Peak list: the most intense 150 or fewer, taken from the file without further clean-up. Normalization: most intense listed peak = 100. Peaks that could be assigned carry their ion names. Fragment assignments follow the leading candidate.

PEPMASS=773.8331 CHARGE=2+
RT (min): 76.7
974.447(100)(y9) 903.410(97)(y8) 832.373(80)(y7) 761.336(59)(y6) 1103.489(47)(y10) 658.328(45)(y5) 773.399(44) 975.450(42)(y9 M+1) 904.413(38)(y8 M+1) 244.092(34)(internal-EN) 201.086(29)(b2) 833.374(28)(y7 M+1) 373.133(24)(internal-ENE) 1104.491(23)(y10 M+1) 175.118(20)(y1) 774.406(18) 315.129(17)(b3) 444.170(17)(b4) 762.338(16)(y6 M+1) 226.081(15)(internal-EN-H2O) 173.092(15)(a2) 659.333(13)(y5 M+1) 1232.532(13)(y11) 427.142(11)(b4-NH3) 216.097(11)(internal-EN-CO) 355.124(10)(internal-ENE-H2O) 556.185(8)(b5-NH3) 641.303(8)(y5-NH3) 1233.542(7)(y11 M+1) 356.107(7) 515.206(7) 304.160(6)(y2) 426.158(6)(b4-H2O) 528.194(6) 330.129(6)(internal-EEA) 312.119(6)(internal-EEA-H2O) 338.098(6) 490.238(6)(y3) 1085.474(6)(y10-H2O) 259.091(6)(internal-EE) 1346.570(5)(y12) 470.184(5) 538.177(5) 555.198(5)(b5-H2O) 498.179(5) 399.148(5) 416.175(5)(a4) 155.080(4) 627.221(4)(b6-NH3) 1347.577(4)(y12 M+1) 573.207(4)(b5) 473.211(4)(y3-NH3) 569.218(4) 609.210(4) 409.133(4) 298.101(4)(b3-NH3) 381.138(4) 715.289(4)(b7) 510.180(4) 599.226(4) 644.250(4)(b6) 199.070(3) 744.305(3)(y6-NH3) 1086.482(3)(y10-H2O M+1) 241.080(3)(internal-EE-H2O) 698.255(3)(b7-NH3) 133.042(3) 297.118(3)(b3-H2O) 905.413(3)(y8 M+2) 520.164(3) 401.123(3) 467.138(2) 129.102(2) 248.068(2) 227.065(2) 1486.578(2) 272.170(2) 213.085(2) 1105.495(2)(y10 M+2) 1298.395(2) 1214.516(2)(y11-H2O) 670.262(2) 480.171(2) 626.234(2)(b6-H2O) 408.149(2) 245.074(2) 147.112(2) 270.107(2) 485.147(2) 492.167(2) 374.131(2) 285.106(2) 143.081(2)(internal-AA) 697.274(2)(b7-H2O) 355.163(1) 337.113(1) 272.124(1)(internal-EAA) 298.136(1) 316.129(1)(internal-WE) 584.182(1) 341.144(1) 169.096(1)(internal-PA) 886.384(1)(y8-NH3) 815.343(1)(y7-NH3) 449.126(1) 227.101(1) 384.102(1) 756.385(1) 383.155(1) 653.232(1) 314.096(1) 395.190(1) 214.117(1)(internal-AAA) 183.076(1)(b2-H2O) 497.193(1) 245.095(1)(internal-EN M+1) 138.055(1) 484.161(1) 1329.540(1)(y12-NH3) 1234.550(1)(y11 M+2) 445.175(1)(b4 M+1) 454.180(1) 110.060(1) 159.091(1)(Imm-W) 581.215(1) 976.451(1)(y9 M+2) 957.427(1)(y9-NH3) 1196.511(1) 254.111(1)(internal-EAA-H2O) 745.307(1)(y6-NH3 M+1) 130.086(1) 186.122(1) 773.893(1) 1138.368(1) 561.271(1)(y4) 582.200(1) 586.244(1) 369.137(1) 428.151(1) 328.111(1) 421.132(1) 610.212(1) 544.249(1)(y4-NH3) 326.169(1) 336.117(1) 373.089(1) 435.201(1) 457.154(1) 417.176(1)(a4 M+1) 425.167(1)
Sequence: AENEEAAACPAWER
Confidence in the match: near certain, 99%
Runners-up: none close
PTMs: none; Chemical formula: C64H95N19O24S; Intensity explained: 81%; Bonds covered: 12 of 13; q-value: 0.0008; Neutral mass: 1545.652 Da; Order not shown by the fragments: A1-E2

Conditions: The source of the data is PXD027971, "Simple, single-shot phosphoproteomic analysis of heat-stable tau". Species listed for the study: Macaca mulatta and Rattus norvegicus. The proteins underwent trypsin digestion. The mass spectrometer was Q Exactive.